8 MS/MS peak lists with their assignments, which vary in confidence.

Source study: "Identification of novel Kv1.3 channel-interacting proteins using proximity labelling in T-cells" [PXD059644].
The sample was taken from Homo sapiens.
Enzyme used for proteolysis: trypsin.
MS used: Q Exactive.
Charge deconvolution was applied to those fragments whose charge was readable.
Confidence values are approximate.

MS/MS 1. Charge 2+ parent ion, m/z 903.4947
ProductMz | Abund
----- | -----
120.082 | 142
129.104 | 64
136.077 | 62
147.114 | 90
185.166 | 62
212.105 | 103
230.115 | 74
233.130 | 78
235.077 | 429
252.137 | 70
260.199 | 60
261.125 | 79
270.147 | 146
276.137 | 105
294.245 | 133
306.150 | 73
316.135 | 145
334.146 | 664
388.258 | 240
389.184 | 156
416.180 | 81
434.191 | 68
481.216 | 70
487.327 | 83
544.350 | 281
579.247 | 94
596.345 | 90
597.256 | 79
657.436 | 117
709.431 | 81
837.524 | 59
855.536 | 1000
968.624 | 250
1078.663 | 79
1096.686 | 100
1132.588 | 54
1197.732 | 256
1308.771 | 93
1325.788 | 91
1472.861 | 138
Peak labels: 855.536 [y9], 334.146 [b3], 235.077 [b2], 544.350 [y6], 1197.732 [y12], 968.624 [y10], 388.258 [y4], 270.147 [b3-CH4SO], 316.135 [b3-H2O], 120.082 [immonium F], 1472.861 [y14], 657.436 [y7], 276.137 [int(FQ)], 212.105 [int(QT-H2O)], 1096.686 [y11], 1308.771 [y13-NH3], 1325.788 [y13], 147.114 [y1], 487.327 [y5], 1078.663 [y11-H2O], 230.115 [int(QT)], 306.150 [a3], 481.216 [b4], 129.104 [y1-H2O], 260.199 [y2], 837.524 [y9-H2O]
Sequences that fit:
  M(ox)SVFQTQLPTLGVGALK	99%
Theoretical neutral mass: 1804.9757 Da; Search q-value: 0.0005

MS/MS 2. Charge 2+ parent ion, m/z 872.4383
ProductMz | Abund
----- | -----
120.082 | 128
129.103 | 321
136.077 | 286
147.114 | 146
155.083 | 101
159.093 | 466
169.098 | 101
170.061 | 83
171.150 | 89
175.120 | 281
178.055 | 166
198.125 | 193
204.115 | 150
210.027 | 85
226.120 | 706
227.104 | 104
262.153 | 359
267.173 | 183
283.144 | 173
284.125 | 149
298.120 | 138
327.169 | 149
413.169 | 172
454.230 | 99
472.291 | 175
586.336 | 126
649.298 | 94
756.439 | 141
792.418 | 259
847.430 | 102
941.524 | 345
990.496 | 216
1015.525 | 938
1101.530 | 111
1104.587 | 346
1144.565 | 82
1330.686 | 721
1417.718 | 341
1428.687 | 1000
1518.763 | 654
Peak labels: 1330.686 [y12], 226.120 [b2], 1518.763 [y14], 262.153 [y2], 1104.587 [y10], 941.524 [y9], 1417.718 [y13], 136.077 [immonium Y], 175.120 [y1], 198.125 [a2], 472.291 [y4], 327.169 [b3], 756.439 [y7], 586.336 [y5], 227.104 [int(PE)]
Sequences that fit:
  PQTSPEYGQGINPISR	99%
Theoretical neutral mass: 1742.8588 Da; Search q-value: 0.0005

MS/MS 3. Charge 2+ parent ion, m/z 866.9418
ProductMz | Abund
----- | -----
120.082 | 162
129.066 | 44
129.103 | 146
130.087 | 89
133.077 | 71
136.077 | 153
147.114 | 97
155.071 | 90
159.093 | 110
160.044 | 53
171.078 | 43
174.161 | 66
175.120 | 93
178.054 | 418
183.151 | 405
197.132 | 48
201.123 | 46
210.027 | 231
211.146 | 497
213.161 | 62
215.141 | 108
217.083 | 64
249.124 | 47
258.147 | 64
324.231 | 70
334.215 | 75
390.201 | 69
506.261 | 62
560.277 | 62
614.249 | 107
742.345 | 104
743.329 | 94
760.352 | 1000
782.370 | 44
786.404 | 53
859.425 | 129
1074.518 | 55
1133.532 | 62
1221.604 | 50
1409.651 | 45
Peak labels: 760.352 [y7], 211.146 [b2], 183.151 [a2], 120.082 [immonium F], 129.103 [y1-H2O], 859.425 [y8], 614.249 [int(PGSENE)], 742.345 [y7-H2O], 147.114 [y1], 743.329 [y7-NH3], 130.087 [y1-NH3], 324.231 [b3], 390.201 [y3], 217.083 [int(SE)], 258.147 [y2-H2O], 1074.518 [y10], 197.132 [int(VP)], 249.124 [int(TF)], 201.123 [int(LS)]
Sequences that fit:
  PLLSTFSQVPGSENEK	90%
Theoretical neutral mass: 1731.8679 Da; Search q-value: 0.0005

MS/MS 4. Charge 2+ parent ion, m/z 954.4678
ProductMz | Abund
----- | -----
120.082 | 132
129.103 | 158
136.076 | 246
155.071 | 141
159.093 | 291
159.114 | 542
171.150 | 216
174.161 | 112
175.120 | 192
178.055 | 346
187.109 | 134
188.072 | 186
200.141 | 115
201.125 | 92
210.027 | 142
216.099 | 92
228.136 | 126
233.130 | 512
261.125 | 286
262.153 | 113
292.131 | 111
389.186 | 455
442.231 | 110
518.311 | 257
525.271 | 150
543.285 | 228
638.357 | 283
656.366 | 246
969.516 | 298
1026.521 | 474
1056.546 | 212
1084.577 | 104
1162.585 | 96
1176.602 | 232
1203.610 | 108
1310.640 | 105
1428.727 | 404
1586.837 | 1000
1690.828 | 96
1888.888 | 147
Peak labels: 1428.727 [y13], 969.516 [y9], 1056.546 [y10], 175.120 [y1], 120.082 [immonium F], 262.153 [y2], 1203.610 [y11]
Sequences that fit:
  SSFASPQFSPGTQLNPSR	85%
Theoretical neutral mass: 1906.9173 Da; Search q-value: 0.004

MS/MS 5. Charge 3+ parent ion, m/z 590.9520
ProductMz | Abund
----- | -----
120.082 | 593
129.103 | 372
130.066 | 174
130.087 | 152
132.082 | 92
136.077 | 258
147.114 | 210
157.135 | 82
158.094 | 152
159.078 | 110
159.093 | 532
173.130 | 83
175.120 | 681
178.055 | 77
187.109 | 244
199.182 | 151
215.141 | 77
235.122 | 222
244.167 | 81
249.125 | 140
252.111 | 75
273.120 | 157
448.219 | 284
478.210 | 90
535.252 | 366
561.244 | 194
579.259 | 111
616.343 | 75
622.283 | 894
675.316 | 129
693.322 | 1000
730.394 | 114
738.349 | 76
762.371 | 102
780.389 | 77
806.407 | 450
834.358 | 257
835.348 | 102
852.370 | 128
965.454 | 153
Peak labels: 693.322 [y7], 622.283 [b5], 175.120 [y1], 159.093 [immonium W], 806.407 [y8], 535.252 [y5], 448.219 [y4], 834.358 [b7-H2O], 235.122 [int(PH)], 273.120 [y2-NH3], 965.454 [b8], 158.094 [y1-NH3], 675.316 [y7-H2O], 852.370 [b7], 579.259 [int(PHNET)], 159.078 [int(AS)], 835.348 [b7-NH3], 478.210 [int(PHNE)], 215.141 [int(TI)], 252.111 [int(HN)]
Sequences that fit:
  WSPHNETILASSGTDR	90%
Theoretical neutral mass: 1769.8333 Da; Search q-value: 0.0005

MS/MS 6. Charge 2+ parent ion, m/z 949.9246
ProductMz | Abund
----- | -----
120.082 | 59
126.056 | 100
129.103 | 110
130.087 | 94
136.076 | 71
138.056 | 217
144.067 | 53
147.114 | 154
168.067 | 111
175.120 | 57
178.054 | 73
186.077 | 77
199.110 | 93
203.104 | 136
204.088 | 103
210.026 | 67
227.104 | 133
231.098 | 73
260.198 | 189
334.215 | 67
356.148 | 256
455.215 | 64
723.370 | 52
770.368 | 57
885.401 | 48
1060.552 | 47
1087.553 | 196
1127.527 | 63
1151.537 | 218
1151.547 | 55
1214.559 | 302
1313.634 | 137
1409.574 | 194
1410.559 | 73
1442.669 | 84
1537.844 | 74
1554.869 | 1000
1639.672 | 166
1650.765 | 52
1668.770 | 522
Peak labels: 1668.770 [y15], 1214.559 [y11], 356.148 [int(EPE)], 260.198 [y2], 1639.672 [b15], 147.114 [y1], 1313.634 [y12], 203.104 [a2], 129.103 [y1-H2O], 130.087 [y1-NH3], 1442.669 [y13], 231.098 [b2], 455.215 [int(PEEV)], 1127.527 [y10], 1650.765 [y15-H2O], 885.401 [y8]
Sequences that fit:
  TEPEEVSIEDSAQSDLK, carrying a sodium ion in place of a proton (+21.982 Da) at an undetermined site	90%

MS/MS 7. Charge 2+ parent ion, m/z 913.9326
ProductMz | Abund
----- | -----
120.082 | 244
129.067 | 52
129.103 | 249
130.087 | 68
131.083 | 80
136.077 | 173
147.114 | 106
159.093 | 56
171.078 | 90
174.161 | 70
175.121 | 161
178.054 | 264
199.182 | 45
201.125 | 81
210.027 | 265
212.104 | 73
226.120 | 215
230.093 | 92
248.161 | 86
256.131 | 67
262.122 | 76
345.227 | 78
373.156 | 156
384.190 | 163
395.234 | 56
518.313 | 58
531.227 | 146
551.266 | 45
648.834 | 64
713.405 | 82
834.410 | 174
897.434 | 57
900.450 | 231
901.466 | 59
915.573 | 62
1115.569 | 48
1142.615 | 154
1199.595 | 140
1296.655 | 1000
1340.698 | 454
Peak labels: 1296.655 [y12], 129.103 [y1-H2O], 120.082 [immonium F], 900.450 [y8], 226.120 [int(PQ)], 384.190 [b3], 373.156 [int(PQM(ox))], 531.227 [b4], 1199.595 [y11], 147.114 [y1], 248.161 [y2], 131.083 [a1], 130.087 [y1-NH3], 256.131 [b2], 648.834 [y12++], 395.234 [y3]
Sequences that fit:
  (cam)-TPQM(ox)PPTTPSSSFFTK	70%

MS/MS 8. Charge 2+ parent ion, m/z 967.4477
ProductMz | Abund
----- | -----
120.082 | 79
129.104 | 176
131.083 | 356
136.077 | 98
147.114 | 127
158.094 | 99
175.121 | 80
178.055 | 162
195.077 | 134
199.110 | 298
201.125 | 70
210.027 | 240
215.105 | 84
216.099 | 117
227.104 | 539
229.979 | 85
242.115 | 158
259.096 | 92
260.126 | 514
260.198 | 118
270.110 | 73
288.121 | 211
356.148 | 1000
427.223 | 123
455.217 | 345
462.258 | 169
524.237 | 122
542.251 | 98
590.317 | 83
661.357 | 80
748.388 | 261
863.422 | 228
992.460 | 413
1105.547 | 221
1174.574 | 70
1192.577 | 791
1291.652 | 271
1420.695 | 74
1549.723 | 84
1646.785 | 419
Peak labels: 356.148 [int(EPE)], 1192.577 [y11], 227.104 [int(EP)], 260.126 [a2], 1646.785 [y15], 992.460 [y9], 131.083 [a1], 455.217 [int(PEEV)], 199.110 [int(EP-CO)], 1291.652 [y12], 748.388 [y7], 863.422 [y8], 1105.547 [y10], 288.121 [b2], 129.104 [y1-H2O], 462.258 [y4], 147.114 [y1], 260.198 [y2], 216.099 [int(QS)], 542.251 [int(PEEVS)], 259.096 [int(EE)], 1549.723 [y14], 590.317 [y5], 661.357 [y6], 1420.695 [y13], 270.110 [b2-H2O], 1174.574 [y11-H2O], 201.125 [int(SI)]
Sequences that fit:
  (cam)-TEPEEVSIEDSAQSDLK	35%
  TE(cam)PEEVSIEDSAQSDLK	30%
These differ only in where the modification sits.